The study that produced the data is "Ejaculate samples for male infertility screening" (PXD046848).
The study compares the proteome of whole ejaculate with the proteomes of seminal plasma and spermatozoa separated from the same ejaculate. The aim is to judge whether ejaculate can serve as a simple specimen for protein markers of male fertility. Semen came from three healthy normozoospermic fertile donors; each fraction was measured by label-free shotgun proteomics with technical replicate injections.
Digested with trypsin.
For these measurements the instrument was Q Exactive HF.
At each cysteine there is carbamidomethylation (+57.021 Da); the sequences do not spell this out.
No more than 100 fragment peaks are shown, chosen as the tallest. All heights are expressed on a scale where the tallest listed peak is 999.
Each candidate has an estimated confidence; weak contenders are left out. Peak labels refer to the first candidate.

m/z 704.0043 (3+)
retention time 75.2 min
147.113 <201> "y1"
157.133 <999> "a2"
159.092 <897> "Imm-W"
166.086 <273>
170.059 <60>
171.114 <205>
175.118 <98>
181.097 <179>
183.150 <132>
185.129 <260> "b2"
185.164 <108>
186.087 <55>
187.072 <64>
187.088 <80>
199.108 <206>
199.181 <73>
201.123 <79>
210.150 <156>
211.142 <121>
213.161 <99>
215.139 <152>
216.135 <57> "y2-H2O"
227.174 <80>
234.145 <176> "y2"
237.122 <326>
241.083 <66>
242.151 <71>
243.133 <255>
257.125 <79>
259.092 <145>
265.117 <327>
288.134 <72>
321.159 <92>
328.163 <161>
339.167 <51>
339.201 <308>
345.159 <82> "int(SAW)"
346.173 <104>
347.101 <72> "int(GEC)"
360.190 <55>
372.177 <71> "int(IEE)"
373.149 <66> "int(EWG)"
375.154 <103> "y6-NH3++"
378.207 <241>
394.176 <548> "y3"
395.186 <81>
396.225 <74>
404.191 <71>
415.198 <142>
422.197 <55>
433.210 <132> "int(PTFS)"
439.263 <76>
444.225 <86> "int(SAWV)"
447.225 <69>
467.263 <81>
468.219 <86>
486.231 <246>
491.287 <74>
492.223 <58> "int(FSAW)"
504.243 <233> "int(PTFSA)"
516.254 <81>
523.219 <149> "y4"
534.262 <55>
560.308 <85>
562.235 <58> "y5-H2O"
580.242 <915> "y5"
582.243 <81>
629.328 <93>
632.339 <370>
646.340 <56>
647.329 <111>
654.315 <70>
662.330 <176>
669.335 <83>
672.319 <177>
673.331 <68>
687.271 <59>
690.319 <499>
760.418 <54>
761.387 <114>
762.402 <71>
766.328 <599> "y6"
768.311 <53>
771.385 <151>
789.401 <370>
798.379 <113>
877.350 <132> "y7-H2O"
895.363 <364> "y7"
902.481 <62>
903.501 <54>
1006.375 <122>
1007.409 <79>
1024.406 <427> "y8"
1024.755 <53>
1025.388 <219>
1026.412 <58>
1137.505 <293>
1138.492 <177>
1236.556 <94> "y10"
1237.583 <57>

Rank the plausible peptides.
AIPTFSAWVIEEWGECSK
Posterior probability: 0.99

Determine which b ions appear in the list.
b2.

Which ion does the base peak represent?
The peak at m/z 157.133 is the ion a2, which here means the first 2 residues (AI), charge 1+, minus CO.

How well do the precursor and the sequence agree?
Theoretical m/z = 704.0032, thus error = +1.6 ppm.

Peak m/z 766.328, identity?
m/z 766.328 is labelled y6, which refers to the last 6 residues (WGECSK), charge 1+.